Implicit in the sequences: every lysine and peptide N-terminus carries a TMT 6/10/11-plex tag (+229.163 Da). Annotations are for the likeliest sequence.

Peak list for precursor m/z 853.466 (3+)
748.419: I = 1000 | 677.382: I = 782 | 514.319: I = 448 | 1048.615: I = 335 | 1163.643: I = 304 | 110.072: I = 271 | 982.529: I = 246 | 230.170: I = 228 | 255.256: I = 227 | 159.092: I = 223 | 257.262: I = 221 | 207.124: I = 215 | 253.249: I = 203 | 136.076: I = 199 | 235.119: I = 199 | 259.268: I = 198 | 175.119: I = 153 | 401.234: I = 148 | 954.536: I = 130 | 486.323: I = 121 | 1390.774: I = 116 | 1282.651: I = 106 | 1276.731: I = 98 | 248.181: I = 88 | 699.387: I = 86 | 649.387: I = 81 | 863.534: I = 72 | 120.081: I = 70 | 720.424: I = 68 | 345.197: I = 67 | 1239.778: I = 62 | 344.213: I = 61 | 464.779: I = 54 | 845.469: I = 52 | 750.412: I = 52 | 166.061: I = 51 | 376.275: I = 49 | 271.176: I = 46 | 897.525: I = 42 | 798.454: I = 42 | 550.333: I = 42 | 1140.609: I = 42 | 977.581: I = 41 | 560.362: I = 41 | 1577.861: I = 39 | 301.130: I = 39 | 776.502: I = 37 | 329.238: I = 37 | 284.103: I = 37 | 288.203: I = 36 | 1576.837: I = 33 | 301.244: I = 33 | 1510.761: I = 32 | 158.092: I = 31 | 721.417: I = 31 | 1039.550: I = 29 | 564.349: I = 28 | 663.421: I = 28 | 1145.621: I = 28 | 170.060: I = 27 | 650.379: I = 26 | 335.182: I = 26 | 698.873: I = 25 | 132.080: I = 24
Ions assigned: 175.119 y1, 288.203 y2, 550.333 y4, 663.421 y5, 776.502 y6, 863.534 y7, 977.581 y8, 1048.615 y9, 1163.643 y10, 1276.731 y11, 1390.774 y12, 1576.837 y13, 344.213 b1, 401.234 b2, 514.319 b3, 677.382 b4, 748.419 b5, 845.469 b6, 982.529 b7, 1282.651 b9, 1510.761 b11, 158.092 y1-NH3, 271.176 y2-NH3, 1145.621 y10-H2O, 486.323 a3, 649.387 a4, 720.424 a5, 954.536 a7, 207.124 int PH-CO, 235.119 int PH, 301.130 int WN, 110.072 imm. H, 136.076 imm. Y, 159.092 imm. W, 230.170 tag ion
What it could be: {"NGIYAPHWNIN[Deamidated]ANSLLYVIR": "99%"}
Modified residues: deamidation on N11
Calculated mass: 2557.3644 Da
Intensity explained: 76%
Cleavages seen: 18 of 19
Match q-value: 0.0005
Residues the ladder does not order: Y17-V18

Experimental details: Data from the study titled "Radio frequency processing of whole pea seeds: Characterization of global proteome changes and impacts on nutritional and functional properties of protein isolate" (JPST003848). The sample analysed here came from Lathyrus oleraceus subsp. oleraceus. The sample: material: seed protein isolate. Enzyme used for proteolysis: trypsin. Acquired on Q Exactive.